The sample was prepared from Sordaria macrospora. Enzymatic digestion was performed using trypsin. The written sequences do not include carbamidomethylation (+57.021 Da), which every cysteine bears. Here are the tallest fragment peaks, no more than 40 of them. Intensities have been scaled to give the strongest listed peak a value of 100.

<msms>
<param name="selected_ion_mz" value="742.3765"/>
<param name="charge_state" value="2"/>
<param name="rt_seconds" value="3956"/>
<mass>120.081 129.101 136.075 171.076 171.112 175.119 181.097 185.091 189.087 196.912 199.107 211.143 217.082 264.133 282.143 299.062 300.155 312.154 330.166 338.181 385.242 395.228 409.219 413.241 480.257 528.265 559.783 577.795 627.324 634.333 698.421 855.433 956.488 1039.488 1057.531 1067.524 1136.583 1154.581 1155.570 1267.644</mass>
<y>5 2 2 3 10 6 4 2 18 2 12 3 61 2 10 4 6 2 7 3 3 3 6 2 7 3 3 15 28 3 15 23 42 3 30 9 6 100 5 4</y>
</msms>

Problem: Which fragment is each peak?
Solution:
175.119 → y1 +R
338.181 → y2 +Y
409.219 → y3 +A
480.257 → y4 +A
627.324 → y5 +F
855.433 → y7 +ID
956.488 → y8 +T
1057.531 → y9 +T
1154.581 → y10 +P
577.795 → y10++
634.333 → y11++ +L
217.082 → b2 +SE
330.166 → b3 +L
528.265 → b5 +PT
312.154 → b3-H2O
189.087 → a2
171.112 → internal PT-CO
181.097 → internal PT-H2O
199.107 → internal PT
211.143 → internal LP
282.143 → internal PTT-H2O
300.155 → internal PTT
413.241 → internal LPTT
120.081 → immonium F
136.075 → immonium Y

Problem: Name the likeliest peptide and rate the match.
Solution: SELPTTIDFAAYR [secure, 99%]

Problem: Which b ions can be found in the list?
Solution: b2, b3 and b5.